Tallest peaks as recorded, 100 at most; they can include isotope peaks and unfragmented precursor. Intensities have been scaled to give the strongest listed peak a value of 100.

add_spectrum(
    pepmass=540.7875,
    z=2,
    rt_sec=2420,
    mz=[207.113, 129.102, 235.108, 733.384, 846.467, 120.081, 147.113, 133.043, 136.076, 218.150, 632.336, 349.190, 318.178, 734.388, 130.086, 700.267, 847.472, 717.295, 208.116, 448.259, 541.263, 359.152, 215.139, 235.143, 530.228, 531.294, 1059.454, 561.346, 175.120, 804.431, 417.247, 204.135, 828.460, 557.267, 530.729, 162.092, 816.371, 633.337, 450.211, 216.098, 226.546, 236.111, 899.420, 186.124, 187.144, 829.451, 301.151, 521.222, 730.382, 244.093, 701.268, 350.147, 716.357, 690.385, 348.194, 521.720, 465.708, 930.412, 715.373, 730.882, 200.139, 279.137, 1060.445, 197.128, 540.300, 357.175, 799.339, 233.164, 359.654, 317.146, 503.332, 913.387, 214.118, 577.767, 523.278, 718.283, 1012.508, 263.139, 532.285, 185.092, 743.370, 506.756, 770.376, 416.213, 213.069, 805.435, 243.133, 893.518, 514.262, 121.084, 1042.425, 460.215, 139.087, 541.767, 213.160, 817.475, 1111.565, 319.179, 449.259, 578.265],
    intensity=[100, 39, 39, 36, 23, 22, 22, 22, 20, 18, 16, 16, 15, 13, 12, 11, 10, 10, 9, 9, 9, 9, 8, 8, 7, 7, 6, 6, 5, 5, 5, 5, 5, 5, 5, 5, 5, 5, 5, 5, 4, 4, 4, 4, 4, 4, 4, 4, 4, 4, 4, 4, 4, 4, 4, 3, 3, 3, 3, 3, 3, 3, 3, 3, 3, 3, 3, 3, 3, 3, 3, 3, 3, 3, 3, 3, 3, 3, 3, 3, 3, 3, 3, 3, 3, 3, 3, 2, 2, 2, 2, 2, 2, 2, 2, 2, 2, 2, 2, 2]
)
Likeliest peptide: SFLTTNVNGK [0.99]
Elemental formula: C47H77N13O16 | Precursor error: -0.6 ppm | Intensity explained: 59% | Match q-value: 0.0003 | Protein match: Flagellar hook-associated protein 2 (Ferpe_0199, H9UA07) | Residues: 449-458 | Taxon: Fervidobacterium pennivorans | Stretches of unproven order: S1-F2
Marked peaks:
imm(F): 120.081
imm(F)+i: 121.084
y_1-H2O: 129.102
y_1-NH3: 130.086
y_1: 147.113
y_2-H2O: 186.124
int(LT-CO): 187.144
int(LT-H2O): 197.128
y_2: 204.135
a_2: 207.113
a_2+i: 208.116
int(NV): 214.118
int(LT): 215.139
int(TN): 216.098
b_2: 235.108
b_2+i: 236.111
y_3-NH3: 301.151
int(TTN): 317.146
y_3: 318.178
y_3+i: 319.179
b_3: 348.194
int(TTNV): 416.213
y_4: 417.247
y_5-NH3: 514.262
y_5: 531.294
y_6: 632.336
y_6+i: 633.337
y_7-H2O: 715.373
y_7-NH3: 716.357
y_7: 733.384
y_7+i: 734.388
y_8-H2O: 828.460
y_8-NH3: 829.451
y_8: 846.467
y_8+i: 847.472
Likely interfering peptide: C[Carbamidomethyl]PSRTDVNELVMAK (3+), giving y_2 218.150, y_3 349.190, y_4 448.259, y_5 561.346, y_6 690.385, b_6 717.295, y_7 804.431, b_7 816.371, b_8 930.412, b_9 1059.454

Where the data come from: The sample comes from Fervidobacterium pennivorans DSM 9078. Proteins were subjected to digestion with trypsin. Acquisition instrument: Orbitrap Exploris 480.